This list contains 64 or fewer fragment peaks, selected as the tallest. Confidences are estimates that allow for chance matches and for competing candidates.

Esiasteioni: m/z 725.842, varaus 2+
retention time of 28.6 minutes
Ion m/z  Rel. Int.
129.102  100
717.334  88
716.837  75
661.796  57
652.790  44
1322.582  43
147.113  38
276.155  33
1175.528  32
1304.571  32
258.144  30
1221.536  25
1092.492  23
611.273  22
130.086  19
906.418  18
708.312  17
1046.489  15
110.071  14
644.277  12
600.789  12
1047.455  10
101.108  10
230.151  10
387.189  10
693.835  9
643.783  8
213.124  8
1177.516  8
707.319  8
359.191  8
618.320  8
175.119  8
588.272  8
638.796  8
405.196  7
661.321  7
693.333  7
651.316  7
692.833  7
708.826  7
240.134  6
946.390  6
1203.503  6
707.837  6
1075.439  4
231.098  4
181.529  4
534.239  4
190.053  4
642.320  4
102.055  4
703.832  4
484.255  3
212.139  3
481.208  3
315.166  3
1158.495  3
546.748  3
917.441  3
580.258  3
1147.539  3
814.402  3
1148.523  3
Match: KTEWSREEEEK
Estimated probability: 99%
Monoisotopic mass: 1449.6736 Da | Share of listed intensity explained: 80% | Bonds covered: 8 of 10 | Protein: Cell division cycle 5-like protein (CDC5L, Q99459) | Location: 60-70 | Taxon: Homo sapiens | Order not shown by the fragments: S5-E7
Marked peaks: 147.113 (y1), 276.155 (y2), 405.196 (y3), 534.239 (y4), 906.418 (y7), 1092.492 (y8), 546.748 (y8++), 1221.536 (y9), 611.273 (y9++), 1322.582 (y10), 661.796 (y10++), 230.151 (b2), 359.191 (b3), 917.441 (b7), 1046.489 (b8), 1175.528 (b9), 588.272 (b9++), 1304.571 (b10), 652.790 (b10++), 129.102 (y1-H2O), 130.086 (y1-NH3), 258.144 (y2-H2O), 387.189 (y3-H2O), 212.139 (b2-H2O), 213.124 (b2-NH3), 1158.495 (b9-NH3), 643.783 (b10-H2O++), 644.277 (b10-NH3++), 101.108 (a1), 1147.539 (a9), 716.837 (p-H2O++), 717.334 (p-NH3++), 231.098 (int. TE), 102.055 (imm. E)

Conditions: The origin of the sample is Homo sapiens. Experimental condition: material: cell line; strain: TYKNUCP. Peptides were generated by digestion with trypsin. Fragmentation technique: HCD.